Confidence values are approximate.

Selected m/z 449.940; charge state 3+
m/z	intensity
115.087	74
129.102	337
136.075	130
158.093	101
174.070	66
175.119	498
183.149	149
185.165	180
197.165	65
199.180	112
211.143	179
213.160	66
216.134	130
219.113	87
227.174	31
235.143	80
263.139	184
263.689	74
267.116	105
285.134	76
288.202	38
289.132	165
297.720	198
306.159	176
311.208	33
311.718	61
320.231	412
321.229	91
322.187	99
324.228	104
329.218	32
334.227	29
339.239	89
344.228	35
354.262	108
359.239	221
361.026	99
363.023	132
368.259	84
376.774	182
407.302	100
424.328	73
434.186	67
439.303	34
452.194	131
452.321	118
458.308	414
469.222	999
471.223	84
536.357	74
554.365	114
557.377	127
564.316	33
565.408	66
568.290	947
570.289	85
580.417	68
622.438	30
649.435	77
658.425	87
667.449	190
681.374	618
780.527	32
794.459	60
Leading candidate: SKKPLILVYMR
Est. probability: 90%
Formula: C63H110N16O14S | Calculated monoisotopic mass: 1346.8108 Da | Share of listed intensity explained: 60% | Bond coverage: 8 of 10 | Species: Homo sapiens | Order not fixed by the main ion series: S1-K2, P4-L5
Assigned peaks:
  136.075 imm Y
  158.093 y1-17
  175.119 y1
  183.149 int PL-28
  185.165 int LV-28
  199.180 int LI-28
  211.143 int PL
  213.160 int LV
  216.134 b2
  227.174 int LI
  235.143 int VY-28
  263.139 int VY
  289.132 y2-17
  306.159 y2
  324.228 int PLI
  334.227 b6^2
  339.239 int KPL
  344.228 b3
  452.194 y3-17
  452.321 int KPLI
  469.222 y3
  536.357 b5-18
  554.365 b5
  568.290 y4
  649.435 b6-18
  667.449 b6
  681.374 y5
  780.527 b7
  794.459 y6

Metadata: The sample was taken from Homo sapiens. Method used for fragmentation: HCD.